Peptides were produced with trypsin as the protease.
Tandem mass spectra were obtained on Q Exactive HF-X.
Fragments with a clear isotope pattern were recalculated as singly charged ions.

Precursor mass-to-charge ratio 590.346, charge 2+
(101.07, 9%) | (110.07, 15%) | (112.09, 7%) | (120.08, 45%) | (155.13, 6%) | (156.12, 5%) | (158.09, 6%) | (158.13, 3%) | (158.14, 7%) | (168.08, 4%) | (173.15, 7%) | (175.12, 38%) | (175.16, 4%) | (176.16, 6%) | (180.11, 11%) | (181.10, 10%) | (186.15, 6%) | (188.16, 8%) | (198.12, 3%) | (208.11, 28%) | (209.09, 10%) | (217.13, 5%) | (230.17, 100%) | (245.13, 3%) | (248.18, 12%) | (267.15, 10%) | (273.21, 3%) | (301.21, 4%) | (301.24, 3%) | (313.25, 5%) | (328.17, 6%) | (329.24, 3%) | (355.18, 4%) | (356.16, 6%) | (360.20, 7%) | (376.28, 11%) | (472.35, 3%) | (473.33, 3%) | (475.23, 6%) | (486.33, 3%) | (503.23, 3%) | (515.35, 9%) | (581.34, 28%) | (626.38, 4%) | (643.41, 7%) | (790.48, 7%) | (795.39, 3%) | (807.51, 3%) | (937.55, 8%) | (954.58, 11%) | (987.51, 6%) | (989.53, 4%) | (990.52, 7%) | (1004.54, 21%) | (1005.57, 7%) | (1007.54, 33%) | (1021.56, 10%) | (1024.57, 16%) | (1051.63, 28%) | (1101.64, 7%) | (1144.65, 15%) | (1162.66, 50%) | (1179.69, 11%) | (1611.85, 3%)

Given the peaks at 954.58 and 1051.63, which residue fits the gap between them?
The peaks are 97.05 apart, matching proline (P) with residue mass 97.05.

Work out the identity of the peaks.
230.17 cleaved tag, 120.08 Imm-F, 175.12 y1+, 208.11 b2-H2O+, 581.34 prec-H2O++, 1051.63 y6+, 1179.69 prec+, 954.58 y5+, 209.09 b2-NH3+, 515.35 y2-NH3+, 101.07 a1+, 937.55 y5-NH3+, 1005.57 b6+, 643.41 y3-NH3+, 790.48 y4-NH3+, 112.09 Imm-R-NH3, 158.09 y1-NH3+, 356.16 b3-NH3+, 355.18 b3-H2O+, 807.51 y4+, 198.12 a2+, 503.23 b4-NH3+

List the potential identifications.
QPFFQK(tmt)R
Probability correct: 98%